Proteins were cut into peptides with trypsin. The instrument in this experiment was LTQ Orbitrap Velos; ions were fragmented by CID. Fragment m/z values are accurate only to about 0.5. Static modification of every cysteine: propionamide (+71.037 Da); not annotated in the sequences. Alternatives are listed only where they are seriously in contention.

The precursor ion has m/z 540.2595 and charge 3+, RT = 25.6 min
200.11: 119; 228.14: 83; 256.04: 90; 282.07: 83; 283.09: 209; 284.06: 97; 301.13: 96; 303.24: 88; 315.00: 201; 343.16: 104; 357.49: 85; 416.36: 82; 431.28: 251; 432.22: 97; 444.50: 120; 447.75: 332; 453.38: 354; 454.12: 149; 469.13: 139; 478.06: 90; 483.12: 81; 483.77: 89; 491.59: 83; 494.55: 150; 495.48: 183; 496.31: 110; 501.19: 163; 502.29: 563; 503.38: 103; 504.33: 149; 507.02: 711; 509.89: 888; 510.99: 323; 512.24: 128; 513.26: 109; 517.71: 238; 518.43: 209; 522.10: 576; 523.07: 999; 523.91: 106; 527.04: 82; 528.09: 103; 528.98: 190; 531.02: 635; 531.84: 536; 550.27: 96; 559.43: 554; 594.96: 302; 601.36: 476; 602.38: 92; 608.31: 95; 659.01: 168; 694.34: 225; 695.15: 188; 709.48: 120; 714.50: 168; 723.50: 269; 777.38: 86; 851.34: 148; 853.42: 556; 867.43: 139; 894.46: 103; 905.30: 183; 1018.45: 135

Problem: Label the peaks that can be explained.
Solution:
303.24 y3 +AGR
431.28 y4 +Q
502.29 y5 +A
601.36 y6 +V
714.50 y7 +I
522.10 y10²⁺ +EAQ
301.13 b2 +YH
777.38 b6
905.30 b7 +Q
453.38 b7²⁺
1018.45 b8 +I
509.89 b8²⁺
559.43 b9²⁺ +V
594.96 b10²⁺ +A
659.01 b11²⁺ +Q
694.34 b12²⁺ +A
283.09 b2-H2O
432.22 y4 13C
503.38 y5 13C
602.38 y6 13C

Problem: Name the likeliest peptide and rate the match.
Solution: YHEM(ox)EAQIVAQAGR
Assignment confidence: very strong

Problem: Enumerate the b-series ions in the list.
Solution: b2, b6, b7, b8, b9, b10, b11 and b12.